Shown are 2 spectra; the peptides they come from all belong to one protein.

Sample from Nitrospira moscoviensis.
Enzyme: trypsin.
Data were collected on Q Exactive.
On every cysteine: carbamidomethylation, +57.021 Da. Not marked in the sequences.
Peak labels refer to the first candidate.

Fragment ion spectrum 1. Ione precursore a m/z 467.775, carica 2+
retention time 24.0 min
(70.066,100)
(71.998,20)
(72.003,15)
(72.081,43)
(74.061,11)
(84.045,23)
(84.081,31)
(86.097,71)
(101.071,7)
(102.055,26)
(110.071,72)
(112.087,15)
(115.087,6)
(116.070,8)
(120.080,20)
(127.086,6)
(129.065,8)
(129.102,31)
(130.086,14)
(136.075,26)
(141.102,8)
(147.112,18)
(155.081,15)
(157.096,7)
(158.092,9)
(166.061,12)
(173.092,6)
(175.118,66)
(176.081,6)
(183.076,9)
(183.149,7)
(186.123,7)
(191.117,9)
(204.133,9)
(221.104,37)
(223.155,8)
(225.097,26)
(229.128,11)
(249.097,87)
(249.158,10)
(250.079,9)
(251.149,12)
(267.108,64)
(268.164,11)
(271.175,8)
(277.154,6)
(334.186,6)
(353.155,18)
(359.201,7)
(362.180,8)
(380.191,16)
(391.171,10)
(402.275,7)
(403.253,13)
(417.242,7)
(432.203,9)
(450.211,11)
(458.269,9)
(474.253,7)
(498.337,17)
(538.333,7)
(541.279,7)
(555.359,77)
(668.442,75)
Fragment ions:
- y1 +R, 175.118
- y4 +PII, 498.337
- y5 +G, 555.359
- y6 +L, 668.442
- y7^2+ +H, 403.253
- b2 +EH, 267.108
- b3 +L, 380.191
- y1-17, 158.092
- y2-17, 271.175
- y5-17, 538.333
- b2-18, 249.097
- b3-18, 362.180
- a1, 102.055
- GP-28 internal, 127.086
- GP internal, 155.081
- HL-28 internal, 223.155
- HL internal, 251.149
- LGP internal, 268.164
- imm(P), 70.066
- imm(E-18), 84.045
- imm(L/I), 86.097
- imm(H), 110.071
- imm(R-17), 112.087
Plausible peptides:
- EHLGPIIR (near certain)

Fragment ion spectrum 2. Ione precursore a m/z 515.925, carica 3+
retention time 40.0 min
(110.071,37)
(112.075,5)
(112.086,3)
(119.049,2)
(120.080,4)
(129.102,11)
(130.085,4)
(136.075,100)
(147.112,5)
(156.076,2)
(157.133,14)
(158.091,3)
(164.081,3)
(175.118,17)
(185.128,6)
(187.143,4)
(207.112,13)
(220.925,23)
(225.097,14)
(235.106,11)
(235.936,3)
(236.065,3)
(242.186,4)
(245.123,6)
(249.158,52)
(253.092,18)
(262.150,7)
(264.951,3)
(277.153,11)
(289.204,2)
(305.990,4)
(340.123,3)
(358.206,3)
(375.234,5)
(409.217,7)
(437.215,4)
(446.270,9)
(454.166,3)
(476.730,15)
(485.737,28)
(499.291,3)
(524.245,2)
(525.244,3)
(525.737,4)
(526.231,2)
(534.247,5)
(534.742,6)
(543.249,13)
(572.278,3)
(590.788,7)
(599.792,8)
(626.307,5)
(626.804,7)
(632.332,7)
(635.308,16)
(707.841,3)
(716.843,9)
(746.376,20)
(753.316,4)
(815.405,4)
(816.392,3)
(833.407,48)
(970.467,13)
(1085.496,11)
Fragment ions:
- y1 +R, 175.118
- y2 +S, 262.150
- y3 +L, 375.234
- y4 +A, 446.270
- y6 +DA, 632.332
- y7 +N, 746.376
- y8 +S, 833.407
- y9 +H, 970.467
- y9^2+, 485.737
- y10 +D, 1085.496
- y10^2+, 543.249
- y11^2+ +L, 599.792
- y12^2+ +A, 635.308
- y13^2+ +Y, 716.843
- b2 +IY, 277.153
- y1-17, 158.091
- y2-17, 245.123
- y3-17, 358.206
- y9-18^2+, 476.730
- y10-18^2+, 534.247
- y10-17^2+, 534.742
- y11-18^2+, 590.788
- y12-18^2+, 626.307
- y13-18^2+, 707.841
- a2, 249.158
- AL-28 internal, 157.133
- AL internal, 185.128
- YA-28 internal, 207.112
- HS internal, 225.097
- YA internal, 235.106
- DH internal, 253.092
- DHS internal, 340.123
- ALDH internal, 437.215
- DHSN internal, 454.166
- imm(H), 110.071
- imm(R-17), 112.086
- imm(Y), 136.075
- y12-18^2+ isotope, 626.804
Plausible peptides:
- IYALDHSNDAALSR (near certain)

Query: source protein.
HD/PDEase domain-containing protein (NITMOv2_3545, A0A0K2GH56).

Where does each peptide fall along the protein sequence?
EHLGPIIR (152-159), IYALDHSNDAALSR (442-455).

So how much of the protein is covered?
Together they cover 22 out of 472 residues (5%).